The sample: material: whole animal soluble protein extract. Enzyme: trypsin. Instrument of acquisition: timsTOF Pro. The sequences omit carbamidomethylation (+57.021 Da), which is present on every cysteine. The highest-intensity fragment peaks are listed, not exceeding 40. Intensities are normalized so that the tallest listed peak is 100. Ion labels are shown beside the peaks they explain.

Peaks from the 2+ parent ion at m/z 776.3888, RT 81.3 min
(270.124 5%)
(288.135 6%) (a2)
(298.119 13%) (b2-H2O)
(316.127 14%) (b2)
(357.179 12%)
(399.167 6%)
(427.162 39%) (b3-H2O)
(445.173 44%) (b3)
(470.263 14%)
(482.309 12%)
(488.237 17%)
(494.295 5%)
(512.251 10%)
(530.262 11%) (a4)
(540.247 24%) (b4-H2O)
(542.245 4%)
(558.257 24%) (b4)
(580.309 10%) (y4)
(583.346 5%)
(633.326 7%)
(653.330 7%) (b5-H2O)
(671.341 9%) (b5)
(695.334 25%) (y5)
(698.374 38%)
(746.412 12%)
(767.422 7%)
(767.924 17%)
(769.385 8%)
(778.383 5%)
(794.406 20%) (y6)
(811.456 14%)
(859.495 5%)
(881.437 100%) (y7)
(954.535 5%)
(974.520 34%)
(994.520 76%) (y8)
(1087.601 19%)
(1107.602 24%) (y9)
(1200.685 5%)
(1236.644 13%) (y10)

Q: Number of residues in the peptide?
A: Its length is 12 residues.

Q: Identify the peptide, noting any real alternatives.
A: EWEIISVDEIYR
ID confidence: almost certain

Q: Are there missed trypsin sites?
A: No.

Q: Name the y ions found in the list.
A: y4, y5, y6, y7, y8, y9 and y10.

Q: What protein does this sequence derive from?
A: Oxidation resistance protein 1 (EDS130_LOCUS11853, A0A814CHX2, Adineta ricciae), residues 663 to 674 (not unique: other genes encoding it, 4).